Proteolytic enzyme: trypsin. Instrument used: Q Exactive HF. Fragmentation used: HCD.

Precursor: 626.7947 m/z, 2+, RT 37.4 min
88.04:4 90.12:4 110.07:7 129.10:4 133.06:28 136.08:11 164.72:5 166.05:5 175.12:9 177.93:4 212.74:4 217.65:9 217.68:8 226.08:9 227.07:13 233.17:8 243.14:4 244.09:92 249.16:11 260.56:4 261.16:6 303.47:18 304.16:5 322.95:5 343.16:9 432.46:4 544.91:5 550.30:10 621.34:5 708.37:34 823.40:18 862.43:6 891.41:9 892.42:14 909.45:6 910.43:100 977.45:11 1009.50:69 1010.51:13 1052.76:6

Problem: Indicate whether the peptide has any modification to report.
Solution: Yes. Present: deamidation on N5.

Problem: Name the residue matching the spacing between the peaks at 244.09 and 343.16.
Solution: Here the gap is 99.07, a match for valine (V) with its residue mass of 99.07.

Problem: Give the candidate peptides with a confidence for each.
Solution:
1) DQVSN[Deamidated]SAFVER, probability 0.99

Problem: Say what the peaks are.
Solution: a1 = 88.04, y1 = 175.12, b2-H2O = 226.08, b2-NH3 = 227.07, b2 = 244.09, y2 = 304.16, b3 = 343.16, y4 = 550.30, y5 = 621.34, y6 = 708.37, y7 = 823.40, y8-H2O = 892.42, y8 = 910.43, y9 = 1009.50

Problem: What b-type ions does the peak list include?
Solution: b2 and b3.

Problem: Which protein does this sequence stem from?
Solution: Heat shock protein 83 (Hsp83, P02828), residues 485 to 495.